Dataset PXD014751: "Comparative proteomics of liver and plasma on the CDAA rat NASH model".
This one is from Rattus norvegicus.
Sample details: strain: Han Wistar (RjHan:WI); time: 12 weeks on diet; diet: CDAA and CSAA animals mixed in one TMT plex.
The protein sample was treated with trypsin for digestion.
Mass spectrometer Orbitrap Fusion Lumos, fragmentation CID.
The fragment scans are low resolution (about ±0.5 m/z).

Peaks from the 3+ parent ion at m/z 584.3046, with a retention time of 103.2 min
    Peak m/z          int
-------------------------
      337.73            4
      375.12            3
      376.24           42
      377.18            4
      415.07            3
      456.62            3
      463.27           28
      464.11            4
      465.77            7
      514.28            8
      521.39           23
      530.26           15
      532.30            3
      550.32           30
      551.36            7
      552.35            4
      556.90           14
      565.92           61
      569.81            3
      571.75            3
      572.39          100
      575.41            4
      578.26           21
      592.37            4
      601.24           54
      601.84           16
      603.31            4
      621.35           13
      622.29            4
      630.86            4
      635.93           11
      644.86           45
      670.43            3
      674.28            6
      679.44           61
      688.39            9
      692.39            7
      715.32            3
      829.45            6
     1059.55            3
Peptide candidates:
* [+229.1629]-DC[+57.0215]PLNTEAASSK[+229.1629]	0.99
Elemental formula: C67[13C]8H125N17[15N]2O26S
Calculated mass: 1749.8973 Da
Error: -3.0 ppm
Matched intensity: 76%
Bond coverage: 9 of 11
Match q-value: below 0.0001
Protein: AP-1 complex subunit beta-1 (Ap1b1, P52303)
Protein positions: 868-879
Protein's organism: Rattus norvegicus
Residues whose order the peaks leave open: D1-P3
What each peak is:
y1+	376.24
y1+ iso1	377.18
y2+	463.27
y2+ iso1	464.11
b6++	465.77
b7-H2O++	521.39
b7++	530.26
y3-H2O+	532.30
y3+	550.32
y3+ iso1	551.36
b8-H2O++	556.90
b8++	565.92
y9++	575.41
p-H2O+++	578.26
b9-H2O++	592.37
b9++	601.24
y4-H2O+	603.31
y4+	621.35
y4+ iso1	622.29
b10-H2O++	635.93
b10++	644.86
y5-H2O+	674.28
b11-H2O++	679.44
b11++	688.39
y5+	692.39
b4+	715.32
b5+	829.45
b7+	1059.55